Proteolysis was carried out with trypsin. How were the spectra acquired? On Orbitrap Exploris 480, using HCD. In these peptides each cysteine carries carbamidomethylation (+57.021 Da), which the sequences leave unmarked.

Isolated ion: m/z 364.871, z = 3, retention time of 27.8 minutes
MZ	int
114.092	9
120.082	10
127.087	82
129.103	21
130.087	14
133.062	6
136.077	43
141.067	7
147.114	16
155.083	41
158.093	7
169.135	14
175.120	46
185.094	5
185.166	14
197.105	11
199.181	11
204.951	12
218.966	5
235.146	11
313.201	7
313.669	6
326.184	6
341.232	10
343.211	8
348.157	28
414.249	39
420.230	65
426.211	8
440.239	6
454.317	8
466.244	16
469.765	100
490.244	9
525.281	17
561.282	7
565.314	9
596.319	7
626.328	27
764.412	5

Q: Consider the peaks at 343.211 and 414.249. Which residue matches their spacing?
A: Difference 71.038, in line with alanine (A) (residue mass 71.037).

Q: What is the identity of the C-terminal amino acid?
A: Residue: arginine (R).

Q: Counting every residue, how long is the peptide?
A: It contains 11 residues.

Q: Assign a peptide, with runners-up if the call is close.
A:
1. GPVGRPDAPAR	99%

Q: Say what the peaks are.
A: a2 = 127.09, b2 = 155.08, y1-NH3 = 158.09, y1 = 175.12, VGR internal = 313.20, y6^2 = 313.67, y3-NH3 = 326.18, y3 = 343.21, y4 = 414.25, y8^2 = 420.23, GRPD internal = 426.21, y9^2 = 469.77, y6 = 626.33

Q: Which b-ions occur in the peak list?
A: b2.